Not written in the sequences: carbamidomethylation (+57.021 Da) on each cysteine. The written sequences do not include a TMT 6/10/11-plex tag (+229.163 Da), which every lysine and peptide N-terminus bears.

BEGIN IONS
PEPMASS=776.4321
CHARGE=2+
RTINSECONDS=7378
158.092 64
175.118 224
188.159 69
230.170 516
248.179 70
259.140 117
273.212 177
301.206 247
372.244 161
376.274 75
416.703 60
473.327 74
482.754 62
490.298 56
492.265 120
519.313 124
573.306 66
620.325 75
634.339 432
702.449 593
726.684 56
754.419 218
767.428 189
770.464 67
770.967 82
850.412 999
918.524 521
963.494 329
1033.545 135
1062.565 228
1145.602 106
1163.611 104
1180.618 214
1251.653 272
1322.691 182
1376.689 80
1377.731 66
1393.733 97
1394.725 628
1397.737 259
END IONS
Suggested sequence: AAFDTDIVTLTR - 0.99
Modified residues: only the fixed ones
Chemical formula: C66[13C]4H115N16[15N]O22
Protein match: Fructose-1,6-bisphosphatase 1 (FBP1, A0ABI7WF20)
Precursor neutral mass: 1550.850 Da
Order taken from the database: T5-D6, L10-T11
Peaks accounted for:
mz,ion
850.412,b6
702.449,y6
918.524,y8
230.170,cleaved tag
634.339,b4
963.494,b7
1251.653,y11
301.206,b1
1062.565,b8
175.118,y1
1180.618,y10
767.428,precursor-H2O^2+
273.212,a1
372.244,b2
1033.545,y9
519.313,b3
259.140,y2-NH3
1145.602,b9-H2O
1163.611,b9
1377.731,b11
158.092,y1-NH3
490.298,y4

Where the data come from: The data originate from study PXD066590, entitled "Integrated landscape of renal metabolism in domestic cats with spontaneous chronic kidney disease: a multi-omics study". The origin of the sample is Felis catus. The sample: material: kidney medulla. Digestion of the proteins employed trypsin. The instrument used was Orbitrap Fusion Lumos.